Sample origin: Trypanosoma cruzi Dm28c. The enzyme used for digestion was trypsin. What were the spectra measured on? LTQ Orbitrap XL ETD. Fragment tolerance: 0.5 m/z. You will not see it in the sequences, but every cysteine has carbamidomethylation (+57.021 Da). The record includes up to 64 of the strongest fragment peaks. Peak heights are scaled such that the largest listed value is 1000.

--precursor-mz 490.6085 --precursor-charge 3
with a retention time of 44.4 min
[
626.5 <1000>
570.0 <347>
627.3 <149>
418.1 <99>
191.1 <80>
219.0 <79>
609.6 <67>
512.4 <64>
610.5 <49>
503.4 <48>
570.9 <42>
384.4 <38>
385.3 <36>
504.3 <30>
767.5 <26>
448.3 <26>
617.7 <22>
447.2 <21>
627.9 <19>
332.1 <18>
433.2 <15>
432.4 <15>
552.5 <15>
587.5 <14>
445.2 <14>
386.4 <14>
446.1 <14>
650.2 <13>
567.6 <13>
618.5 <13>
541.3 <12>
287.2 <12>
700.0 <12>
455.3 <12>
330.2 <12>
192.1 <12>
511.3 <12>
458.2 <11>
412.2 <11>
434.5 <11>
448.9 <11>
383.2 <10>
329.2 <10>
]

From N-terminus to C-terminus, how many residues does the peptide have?
13 amino acid residues.

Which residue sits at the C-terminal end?
R (arginine).

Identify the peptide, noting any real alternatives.
1. AFLDQKPEGVPLR, 0.99

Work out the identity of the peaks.
767.5 -> y7, 384.4 -> y7++, 448.3 -> y8++, 512.4 -> y9++, 570.0 -> y10++, 626.5 -> y11++, 418.1 -> y11+++, 219.0 -> b2, 447.2 -> b4, 503.4 -> y9-H2O++, 191.1 -> a2

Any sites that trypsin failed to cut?
Count: 0.